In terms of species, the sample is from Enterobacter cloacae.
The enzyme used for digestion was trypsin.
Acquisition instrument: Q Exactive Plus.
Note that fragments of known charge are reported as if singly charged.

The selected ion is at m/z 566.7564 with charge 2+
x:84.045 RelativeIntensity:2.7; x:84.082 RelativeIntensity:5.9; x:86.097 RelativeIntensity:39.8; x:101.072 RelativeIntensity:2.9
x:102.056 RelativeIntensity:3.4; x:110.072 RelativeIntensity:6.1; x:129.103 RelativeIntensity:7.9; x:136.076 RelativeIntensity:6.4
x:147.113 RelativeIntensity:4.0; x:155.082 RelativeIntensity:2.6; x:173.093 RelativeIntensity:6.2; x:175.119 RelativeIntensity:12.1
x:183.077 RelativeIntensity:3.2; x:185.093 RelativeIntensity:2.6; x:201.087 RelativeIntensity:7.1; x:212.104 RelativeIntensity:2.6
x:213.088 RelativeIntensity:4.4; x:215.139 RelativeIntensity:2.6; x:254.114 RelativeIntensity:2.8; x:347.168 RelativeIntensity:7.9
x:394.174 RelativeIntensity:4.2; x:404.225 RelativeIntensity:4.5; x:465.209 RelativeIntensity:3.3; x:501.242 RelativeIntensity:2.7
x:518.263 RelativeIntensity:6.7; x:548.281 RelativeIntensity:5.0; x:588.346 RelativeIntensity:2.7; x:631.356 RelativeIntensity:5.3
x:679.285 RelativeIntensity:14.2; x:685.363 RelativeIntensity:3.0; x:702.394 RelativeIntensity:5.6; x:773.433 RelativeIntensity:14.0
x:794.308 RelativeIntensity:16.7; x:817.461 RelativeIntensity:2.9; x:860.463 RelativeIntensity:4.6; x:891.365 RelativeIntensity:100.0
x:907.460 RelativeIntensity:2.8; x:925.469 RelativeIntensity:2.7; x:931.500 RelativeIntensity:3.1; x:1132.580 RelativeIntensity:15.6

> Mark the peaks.
y1 +R = 175.119, y3 +QT = 404.225, y5 +C[Carbamidomethyl]D = 679.285, y6 +D = 794.308, y7 +P = 891.365, y4-H2O = 501.242, a2 = 101.072, int PD-CO = 185.093, int PD = 213.088, Q-NH3 immonium = 84.045, L/I immonium = 86.097

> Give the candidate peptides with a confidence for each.
AGIPDC[Carbamidomethyl]DQTR
ID confidence: 0.99

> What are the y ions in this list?
y1, y3, y5, y6 and y7.

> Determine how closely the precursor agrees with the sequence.
Theory gives m/z 566.7562; the error is then +0.3 ppm.

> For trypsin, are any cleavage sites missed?
It has none.

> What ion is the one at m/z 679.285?
The ion observed at m/z 679.285 is y5. It represents the last 5 residues (CDQTR), charge 1+.